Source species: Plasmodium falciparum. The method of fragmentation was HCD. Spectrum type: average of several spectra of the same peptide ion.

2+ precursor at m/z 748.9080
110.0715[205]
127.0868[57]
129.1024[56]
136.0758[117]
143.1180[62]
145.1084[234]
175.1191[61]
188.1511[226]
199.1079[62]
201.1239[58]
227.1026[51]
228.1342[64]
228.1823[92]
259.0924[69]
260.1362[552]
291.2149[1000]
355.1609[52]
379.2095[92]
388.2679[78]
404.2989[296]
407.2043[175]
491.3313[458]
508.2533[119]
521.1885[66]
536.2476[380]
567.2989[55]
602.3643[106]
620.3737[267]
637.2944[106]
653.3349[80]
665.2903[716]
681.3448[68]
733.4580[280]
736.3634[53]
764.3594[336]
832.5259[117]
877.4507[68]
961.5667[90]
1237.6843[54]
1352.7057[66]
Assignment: (itraq4)-DFEEVIESLK(itraq4) (confident, 99%)
Modifications: an iTRAQ 4-plex tag on the N-terminus and an iTRAQ 4-plex tag on K10 | Elemental formula: C62[13C]6H109N13[15N]2O22 | Calculated mass: 1495.8014 Da | Matched intensity: 79% | Cleavages seen: 9 of 9 | Source protein: Myosin-A (MyoA, Q8IDR3) | Protein positions: 331-340 | Species: Plasmodium falciparum | Stretches of unproven order: none
Interpreted peaks:
145.11: tag ion
201.12: int(SL)
259.09: int(EE)
260.14: b1
291.21: y1
379.21: a2
404.30: y2
407.20: b2
491.33: y3
508.25: a3
536.25: b3
602.36: y4-H2O
620.37: y4
637.29: a4
665.29: b4
733.46: y5
736.36: a5
764.36: b5
832.53: y6
877.45: b6
961.57: y7
1237.68: y9